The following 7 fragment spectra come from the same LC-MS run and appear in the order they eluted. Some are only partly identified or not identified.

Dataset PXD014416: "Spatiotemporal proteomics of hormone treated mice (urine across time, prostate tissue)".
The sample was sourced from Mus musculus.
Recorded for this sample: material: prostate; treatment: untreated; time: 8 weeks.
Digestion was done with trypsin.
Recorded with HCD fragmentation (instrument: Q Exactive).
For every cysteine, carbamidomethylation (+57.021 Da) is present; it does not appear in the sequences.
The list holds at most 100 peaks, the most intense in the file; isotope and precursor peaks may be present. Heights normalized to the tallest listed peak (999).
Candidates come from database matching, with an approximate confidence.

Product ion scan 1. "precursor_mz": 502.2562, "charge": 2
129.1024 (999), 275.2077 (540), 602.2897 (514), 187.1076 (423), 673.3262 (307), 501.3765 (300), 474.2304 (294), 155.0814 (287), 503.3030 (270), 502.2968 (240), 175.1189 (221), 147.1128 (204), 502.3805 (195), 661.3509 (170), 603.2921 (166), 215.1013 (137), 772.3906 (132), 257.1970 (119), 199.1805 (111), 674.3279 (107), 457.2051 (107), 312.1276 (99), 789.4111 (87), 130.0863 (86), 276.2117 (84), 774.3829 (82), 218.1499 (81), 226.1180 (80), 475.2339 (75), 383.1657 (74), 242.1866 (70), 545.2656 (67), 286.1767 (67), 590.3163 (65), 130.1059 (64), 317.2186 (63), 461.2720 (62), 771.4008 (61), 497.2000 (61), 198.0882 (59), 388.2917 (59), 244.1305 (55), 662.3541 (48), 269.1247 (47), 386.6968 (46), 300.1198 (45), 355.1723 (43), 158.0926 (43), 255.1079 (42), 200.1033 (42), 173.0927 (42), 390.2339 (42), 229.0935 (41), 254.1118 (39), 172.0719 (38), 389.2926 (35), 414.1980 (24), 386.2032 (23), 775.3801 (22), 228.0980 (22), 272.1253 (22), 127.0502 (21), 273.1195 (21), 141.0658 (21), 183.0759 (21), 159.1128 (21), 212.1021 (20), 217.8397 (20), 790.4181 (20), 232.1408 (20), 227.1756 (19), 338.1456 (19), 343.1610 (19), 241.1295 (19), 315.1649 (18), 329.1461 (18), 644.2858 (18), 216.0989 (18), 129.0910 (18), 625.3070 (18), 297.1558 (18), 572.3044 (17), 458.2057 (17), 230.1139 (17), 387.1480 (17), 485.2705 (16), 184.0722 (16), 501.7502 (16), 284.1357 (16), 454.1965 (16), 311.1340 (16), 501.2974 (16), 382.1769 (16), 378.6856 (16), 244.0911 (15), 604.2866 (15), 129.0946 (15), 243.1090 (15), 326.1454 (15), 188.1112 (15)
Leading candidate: AE(+14.02)QAEADKK (0.90)
Theoretical neutral mass: 1002.4982 Da; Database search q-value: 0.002
Interpreted peaks:
147.1128 → y1+
275.2077 → y2+
390.2339 → y3+
461.2720 → y4+
590.3163 → y5+
661.3509 → y6+
789.4111 → y7+
215.1013 → b2+
343.1610 → b3+
414.1980 → b4+
129.1024 → y1-H2O+
130.0863 → y1-NH3+
257.1970 → y2-H2O+
572.3044 → y5-H2O+
771.4008 → y7-H2O+
772.3906 → y7-NH3+
386.2032 → y7-H2O++
386.6968 → y7-NH3++
187.1076 → a2+
315.1649 → a3+
254.1118 → int AEA-H2O
272.1253 → int AEA
311.1340 → int QAE-H2O
329.1461 → int QAE
387.1480 → int AEAD
130.1059 → y1-H2O+ isotope
188.1112 → a2+ isotope
276.2117 → y2+ isotope
662.3541 → y6+ isotope
790.4181 → y7+ isotope

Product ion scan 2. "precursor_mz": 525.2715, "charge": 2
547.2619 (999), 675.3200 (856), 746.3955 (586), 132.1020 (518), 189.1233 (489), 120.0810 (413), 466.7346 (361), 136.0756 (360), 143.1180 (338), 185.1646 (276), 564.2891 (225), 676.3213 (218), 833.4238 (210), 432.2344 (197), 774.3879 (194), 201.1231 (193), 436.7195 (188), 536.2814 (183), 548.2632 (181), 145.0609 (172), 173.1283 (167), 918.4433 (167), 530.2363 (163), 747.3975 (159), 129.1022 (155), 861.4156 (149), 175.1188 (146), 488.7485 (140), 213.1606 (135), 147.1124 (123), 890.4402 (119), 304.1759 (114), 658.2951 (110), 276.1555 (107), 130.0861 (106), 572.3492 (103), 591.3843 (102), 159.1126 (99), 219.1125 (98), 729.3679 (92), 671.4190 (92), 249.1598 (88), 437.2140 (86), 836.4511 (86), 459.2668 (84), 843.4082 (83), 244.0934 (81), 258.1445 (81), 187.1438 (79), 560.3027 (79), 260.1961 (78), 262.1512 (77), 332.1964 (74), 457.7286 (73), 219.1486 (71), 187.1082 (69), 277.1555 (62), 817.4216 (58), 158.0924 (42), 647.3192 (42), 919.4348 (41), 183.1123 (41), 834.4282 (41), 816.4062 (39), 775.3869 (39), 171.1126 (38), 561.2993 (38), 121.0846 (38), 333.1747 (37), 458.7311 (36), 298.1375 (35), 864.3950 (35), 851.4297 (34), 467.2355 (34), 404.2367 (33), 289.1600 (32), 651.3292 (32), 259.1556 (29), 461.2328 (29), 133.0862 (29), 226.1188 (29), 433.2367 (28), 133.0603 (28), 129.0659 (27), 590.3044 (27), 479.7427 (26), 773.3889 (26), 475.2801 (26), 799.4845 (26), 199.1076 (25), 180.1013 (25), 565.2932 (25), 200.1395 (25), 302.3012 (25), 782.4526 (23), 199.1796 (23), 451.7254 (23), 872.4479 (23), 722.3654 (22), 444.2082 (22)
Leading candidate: RFQDQVSGL (0.99)
Theoretical neutral mass: 1048.5302 Da; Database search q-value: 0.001; Specificity: one end was not made by the enzyme
Interpreted peaks:
132.1020 → y1+
189.1233 → y2+
276.1555 → y3+
304.1759 → b2+
432.2344 → b3+
547.2619 → b4+
675.3200 → b5+
774.3879 → b6+
861.4156 → b7+
918.4433 → b8+
171.1126 → y2-H2O+
258.1445 → y3-H2O+
530.2363 → b4-NH3+
658.2951 → b5-NH3+
843.4082 → b7-H2O+
404.2367 → a3+
746.3955 → a6+
833.4238 → a7+
120.0810 → imm(F)
121.0846 → imm(F) isotope
433.2367 → b3+ isotope
548.2632 → b4+ isotope
676.3213 → b5+ isotope
747.3975 → a6+ isotope
775.3869 → b6+ isotope
834.4282 → a7+ isotope

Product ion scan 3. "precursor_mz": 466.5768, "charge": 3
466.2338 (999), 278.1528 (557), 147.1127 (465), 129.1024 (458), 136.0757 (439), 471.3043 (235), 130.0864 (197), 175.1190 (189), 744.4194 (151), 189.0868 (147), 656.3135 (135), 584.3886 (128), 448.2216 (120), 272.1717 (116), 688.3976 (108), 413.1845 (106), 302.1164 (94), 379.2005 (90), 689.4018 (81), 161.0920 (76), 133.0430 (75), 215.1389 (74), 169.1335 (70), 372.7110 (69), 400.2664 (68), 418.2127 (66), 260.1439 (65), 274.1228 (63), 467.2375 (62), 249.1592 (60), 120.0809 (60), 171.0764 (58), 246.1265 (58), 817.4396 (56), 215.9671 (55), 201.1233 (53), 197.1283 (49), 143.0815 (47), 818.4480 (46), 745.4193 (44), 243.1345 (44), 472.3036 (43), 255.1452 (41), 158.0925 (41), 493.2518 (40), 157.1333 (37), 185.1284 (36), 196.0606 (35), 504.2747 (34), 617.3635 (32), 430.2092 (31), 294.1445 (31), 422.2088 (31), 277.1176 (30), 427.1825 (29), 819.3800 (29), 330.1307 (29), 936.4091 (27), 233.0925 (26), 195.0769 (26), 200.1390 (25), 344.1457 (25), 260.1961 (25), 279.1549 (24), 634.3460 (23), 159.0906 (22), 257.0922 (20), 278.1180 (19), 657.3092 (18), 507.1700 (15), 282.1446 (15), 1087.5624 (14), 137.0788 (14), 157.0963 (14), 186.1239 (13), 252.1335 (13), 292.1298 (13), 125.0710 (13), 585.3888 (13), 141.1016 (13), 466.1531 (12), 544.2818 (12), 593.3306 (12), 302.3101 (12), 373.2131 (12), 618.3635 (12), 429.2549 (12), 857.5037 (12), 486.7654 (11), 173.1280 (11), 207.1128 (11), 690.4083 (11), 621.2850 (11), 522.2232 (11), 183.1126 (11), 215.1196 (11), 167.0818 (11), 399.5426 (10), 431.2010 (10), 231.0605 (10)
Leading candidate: NPVDDICIAKPR (0.99)
Theoretical neutral mass: 1396.7133 Da; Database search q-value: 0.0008; Specificity: one end was not made by the enzyme
Interpreted peaks:
175.1190 → y1+
272.1717 → y2+
400.2664 → y3+
471.3043 → y4+
584.3886 → y5+
744.4194 → y6+
372.7110 → y6++
857.5037 → y7+
429.2549 → y7++
486.7654 → y8++
1087.5624 → y9+
544.2818 → y9++
158.0925 → y1-NH3+
255.1452 → y2-NH3+
195.0769 → b2-NH3+
294.1445 → b3-NH3+
133.0430 → imm(C(cam))
373.2131 → y6++ isotope
472.3036 → y4+ isotope
585.3888 → y5+ isotope
745.4193 → y6+ isotope

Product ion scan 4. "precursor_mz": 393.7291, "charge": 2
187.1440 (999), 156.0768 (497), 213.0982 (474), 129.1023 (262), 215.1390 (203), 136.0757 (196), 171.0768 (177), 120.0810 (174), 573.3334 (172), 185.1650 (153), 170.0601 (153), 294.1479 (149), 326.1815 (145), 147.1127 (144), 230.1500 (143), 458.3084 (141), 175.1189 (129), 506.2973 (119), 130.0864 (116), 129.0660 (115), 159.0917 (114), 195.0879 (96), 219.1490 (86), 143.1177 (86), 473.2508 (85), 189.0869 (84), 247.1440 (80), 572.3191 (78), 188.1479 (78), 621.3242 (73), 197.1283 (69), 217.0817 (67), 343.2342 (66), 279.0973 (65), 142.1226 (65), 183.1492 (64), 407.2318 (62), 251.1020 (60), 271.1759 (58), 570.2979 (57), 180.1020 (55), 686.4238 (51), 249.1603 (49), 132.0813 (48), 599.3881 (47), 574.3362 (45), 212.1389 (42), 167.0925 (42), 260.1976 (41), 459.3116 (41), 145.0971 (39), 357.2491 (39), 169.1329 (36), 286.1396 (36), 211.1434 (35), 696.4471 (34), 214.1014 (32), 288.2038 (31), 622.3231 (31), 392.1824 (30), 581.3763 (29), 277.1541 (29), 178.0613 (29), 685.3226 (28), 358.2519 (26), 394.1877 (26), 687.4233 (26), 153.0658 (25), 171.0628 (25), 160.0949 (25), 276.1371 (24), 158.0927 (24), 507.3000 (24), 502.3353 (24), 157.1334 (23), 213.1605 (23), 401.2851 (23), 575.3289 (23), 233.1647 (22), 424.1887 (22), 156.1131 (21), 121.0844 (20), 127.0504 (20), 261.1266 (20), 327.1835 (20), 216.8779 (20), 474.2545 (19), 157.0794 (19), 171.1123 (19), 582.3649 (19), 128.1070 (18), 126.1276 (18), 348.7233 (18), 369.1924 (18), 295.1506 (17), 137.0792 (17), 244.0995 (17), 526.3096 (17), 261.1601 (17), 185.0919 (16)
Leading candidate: TLVFLGH (0.98)
Theoretical neutral mass: 785.4436 Da; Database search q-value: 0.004; Specificity: one end was not made by the enzyme
Interpreted peaks:
156.0768 → y1+
213.0982 → y2+
326.1815 → y3+
473.2508 → y4+
572.3191 → y5+
215.1390 → b2+
195.0879 → y2-H2O+
197.1283 → b2-H2O+
187.1440 → a2+
120.0810 → imm(F)
121.0844 → imm(F) isotope
157.0794 → y1+ isotope
188.1479 → a2+ isotope
214.1014 → y2+ isotope
327.1835 → y3+ isotope
474.2545 → y4+ isotope

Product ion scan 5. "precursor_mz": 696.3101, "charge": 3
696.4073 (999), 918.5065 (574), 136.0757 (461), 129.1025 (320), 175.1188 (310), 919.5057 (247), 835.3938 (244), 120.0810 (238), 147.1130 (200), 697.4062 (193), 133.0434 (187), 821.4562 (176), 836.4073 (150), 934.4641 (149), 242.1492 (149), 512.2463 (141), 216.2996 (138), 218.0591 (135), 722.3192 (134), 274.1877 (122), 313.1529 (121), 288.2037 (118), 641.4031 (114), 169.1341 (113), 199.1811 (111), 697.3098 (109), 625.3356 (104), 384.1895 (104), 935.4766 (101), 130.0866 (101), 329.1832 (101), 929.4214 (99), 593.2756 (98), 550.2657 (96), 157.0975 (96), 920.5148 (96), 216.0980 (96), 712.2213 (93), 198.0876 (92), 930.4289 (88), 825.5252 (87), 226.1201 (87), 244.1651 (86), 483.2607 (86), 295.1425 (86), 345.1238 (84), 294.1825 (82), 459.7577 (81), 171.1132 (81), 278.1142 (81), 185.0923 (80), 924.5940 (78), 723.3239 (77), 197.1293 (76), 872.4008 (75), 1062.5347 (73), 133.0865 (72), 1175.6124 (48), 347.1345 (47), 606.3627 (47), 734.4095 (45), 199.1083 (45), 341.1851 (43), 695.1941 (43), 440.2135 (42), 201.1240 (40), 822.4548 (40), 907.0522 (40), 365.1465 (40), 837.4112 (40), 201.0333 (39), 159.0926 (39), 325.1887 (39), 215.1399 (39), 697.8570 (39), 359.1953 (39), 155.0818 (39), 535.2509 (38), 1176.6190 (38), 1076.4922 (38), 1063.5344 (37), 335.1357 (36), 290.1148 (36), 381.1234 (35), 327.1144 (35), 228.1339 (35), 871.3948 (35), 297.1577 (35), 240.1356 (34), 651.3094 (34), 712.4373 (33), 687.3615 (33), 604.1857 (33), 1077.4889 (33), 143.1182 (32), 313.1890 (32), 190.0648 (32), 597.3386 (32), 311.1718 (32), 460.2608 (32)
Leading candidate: GCYGNCPSCIPSQAQLFK (0.99)
Theoretical neutral mass: 2085.9071 Da; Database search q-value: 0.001; Specificity: one end was not made by the enzyme
Interpreted peaks:
147.1130 → y1+
294.1825 → y2+
606.3627 → y5+
821.4562 → y7+
918.5065 → y8+
459.7577 → y8++
218.0591 → b2+
381.1234 → b3+
712.2213 → b6+
129.1025 → y1-H2O+
130.0866 → y1-NH3+
190.0648 → a2+
295.1425 → int PSQ-H2O
313.1529 → int PSQ
313.1890 → int AQL
327.1144 → int CPS-H2O
335.1357 → int YGN
345.1238 → int CPS
384.1895 → int PSQA
512.2463 → int PSQAQ
625.3356 → int PSQAQL
120.0810 → imm(F)
133.0434 → imm(C(cam))
136.0757 → imm(Y)
460.2608 → y8++ isotope
822.4548 → y7+ isotope
919.5057 → y8+ isotope
920.5148 → y8+ 2nd isotope

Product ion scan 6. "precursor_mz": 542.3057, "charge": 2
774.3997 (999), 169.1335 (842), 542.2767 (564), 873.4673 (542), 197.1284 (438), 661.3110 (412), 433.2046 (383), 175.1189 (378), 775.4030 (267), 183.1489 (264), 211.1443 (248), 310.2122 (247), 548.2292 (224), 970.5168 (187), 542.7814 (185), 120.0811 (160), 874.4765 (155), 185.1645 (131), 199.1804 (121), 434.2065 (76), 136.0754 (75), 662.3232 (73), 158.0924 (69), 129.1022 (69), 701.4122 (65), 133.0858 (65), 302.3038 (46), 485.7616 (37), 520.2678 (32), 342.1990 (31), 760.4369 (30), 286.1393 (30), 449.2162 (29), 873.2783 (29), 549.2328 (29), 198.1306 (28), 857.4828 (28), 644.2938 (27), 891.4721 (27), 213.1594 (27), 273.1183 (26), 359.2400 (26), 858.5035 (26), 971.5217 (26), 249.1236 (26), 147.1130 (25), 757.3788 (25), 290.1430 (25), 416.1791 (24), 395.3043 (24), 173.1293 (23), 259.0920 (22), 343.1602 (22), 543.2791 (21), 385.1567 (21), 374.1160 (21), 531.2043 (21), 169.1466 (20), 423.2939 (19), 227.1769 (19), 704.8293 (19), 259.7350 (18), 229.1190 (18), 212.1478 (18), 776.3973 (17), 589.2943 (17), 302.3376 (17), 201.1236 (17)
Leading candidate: LPVLLDE(+14.02)DR (0.90)
Theoretical neutral mass: 1082.5972 Da; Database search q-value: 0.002
Interpreted peaks:
175.1189 → y1+
290.1430 → y2+
433.2046 → y3+
548.2292 → y4+
661.3110 → y5+
774.3997 → y6+
873.4673 → y7+
970.5168 → y8+
485.7616 → y8++
211.1443 → b2+
310.2122 → b3+
423.2939 → b4+
158.0924 → y1-NH3+
273.1183 → y2-NH3+
416.1791 → y3-NH3+
531.2043 → y4-NH3+
644.2938 → y5-NH3+
757.3788 → y6-NH3+
891.4721 → b8-H2O+
183.1489 → a2+
169.1335 → int PV-CO
185.1645 → int VL-CO
197.1284 → int PV
199.1804 → int LL-CO
201.1236 → int LD-CO
213.1594 → int VL
227.1769 → int LL
229.1190 → int LD
259.0920 → int DE(+14.02)
342.1990 → int LLD
374.1160 → int DE(+14.02)D
198.1306 → int PV isotope
212.1478 → b2+ isotope
434.2065 → y3+ isotope
549.2328 → y4+ isotope
775.4030 → y6+ isotope
874.4765 → y7+ isotope
971.5217 → y8+ isotope

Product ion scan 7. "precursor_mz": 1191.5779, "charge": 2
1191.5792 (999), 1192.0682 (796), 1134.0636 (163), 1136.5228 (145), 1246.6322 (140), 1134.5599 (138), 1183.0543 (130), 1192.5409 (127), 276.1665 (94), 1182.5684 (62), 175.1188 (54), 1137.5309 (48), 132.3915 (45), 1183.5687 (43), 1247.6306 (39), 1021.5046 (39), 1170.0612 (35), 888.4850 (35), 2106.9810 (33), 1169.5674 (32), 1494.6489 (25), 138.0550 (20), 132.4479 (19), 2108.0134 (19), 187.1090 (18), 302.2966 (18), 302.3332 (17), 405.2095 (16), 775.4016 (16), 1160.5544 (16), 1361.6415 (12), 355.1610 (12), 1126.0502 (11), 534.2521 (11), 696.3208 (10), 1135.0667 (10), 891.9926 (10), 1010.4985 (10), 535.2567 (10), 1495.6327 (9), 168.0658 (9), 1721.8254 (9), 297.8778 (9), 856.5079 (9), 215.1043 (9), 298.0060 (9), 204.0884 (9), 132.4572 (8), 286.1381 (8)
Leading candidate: no confident match